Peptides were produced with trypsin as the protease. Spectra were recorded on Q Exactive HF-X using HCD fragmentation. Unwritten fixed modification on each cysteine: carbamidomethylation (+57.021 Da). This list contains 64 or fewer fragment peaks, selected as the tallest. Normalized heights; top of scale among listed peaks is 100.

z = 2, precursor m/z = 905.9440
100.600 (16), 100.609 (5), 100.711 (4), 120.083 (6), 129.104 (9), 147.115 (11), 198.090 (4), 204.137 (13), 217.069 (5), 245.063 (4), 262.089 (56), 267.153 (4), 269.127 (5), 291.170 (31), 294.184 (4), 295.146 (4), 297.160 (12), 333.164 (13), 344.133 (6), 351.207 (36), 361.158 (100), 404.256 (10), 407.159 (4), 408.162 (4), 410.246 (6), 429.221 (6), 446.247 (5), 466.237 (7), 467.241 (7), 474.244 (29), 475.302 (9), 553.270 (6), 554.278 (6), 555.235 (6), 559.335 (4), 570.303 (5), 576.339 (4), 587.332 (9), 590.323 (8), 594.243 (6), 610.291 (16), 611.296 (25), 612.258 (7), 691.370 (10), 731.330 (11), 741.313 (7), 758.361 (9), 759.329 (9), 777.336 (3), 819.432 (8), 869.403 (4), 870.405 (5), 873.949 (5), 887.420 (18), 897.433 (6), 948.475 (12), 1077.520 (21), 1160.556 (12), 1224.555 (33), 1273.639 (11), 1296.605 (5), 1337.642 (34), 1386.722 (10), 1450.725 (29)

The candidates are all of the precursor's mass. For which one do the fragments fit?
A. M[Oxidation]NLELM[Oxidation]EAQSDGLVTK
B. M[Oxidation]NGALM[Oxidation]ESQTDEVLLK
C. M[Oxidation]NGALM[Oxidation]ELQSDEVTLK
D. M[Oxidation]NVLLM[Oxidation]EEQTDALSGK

Option D: M[Oxidation]NVLLM[Oxidation]EEQTDALSGK.

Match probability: 99%
Annotation: 129.104: y1-H2O; 147.115: y1; 198.090: b2-CH4SO; 204.137: y2; 245.063: b2-NH3; 262.089: b2; 291.170: y3; 297.160: b3-CH4SO; 333.164: a3; 344.133: b3-NH3; 361.158: b3; 404.256: y4; 410.246: b4-CH4SO; 446.247: a4; 474.244: b4; 559.335: a5; 570.303: b5-NH3; 587.332: b5; 590.323: y6; 691.370: y7; 819.432: y8; 873.949: p-CH4SO²⁺; 897.433: p-NH3²⁺; 948.475: y9; 1077.520: y10; 1160.556: y11-CH4SO; 1224.555: y11; 1273.639: y12-CH4SO; 1337.642: y12; 1386.722: y13-CH4SO; 1450.725: y13